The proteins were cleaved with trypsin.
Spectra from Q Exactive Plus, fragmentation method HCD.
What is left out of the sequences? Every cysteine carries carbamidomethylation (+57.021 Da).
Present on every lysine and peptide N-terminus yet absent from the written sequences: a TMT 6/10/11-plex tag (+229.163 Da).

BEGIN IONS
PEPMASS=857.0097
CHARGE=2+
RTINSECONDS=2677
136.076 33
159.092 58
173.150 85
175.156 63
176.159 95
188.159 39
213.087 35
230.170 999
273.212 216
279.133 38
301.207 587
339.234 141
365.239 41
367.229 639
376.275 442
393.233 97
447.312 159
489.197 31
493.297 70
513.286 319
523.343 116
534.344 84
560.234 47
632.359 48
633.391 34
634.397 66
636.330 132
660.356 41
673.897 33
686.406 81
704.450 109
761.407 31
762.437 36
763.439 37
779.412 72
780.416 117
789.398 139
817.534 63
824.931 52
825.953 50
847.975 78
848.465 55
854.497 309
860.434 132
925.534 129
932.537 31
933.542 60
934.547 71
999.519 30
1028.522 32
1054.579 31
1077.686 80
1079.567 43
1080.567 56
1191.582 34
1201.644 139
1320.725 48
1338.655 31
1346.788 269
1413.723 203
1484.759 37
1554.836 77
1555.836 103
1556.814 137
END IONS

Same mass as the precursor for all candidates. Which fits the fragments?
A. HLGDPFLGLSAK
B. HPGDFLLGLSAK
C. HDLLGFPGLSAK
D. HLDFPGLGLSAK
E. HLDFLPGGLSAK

B, i.e. HPGDFLLGLSAK. b and y ions matched: 8 for A, 10 for B, 7 for C, 8 for D and 7 for E.

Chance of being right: 0.99
Matched peaks: tag ion 230.170; a1+ 339.234; b1+ 367.229; y1+ 376.275; y2+ 447.312; y3+ 534.344; b4+ 636.330; y11++ 673.897; y5+ 704.450; y6+ 817.534; y8+ 1077.686; y11+ 1346.788
Likely co-fragmented peptide: APDFEAPAYFK [z=2] - b3+ 513.286; y2+ 523.343; b4+ 660.356; y3+ 686.406; b5+ 789.398; y5+ 854.497; b6+ 860.434; y6+ 925.534; b8+ 1028.522; y7+ 1054.579; b9+ 1191.582; y8+ 1201.644; b10+ 1338.655; y10+ 1413.723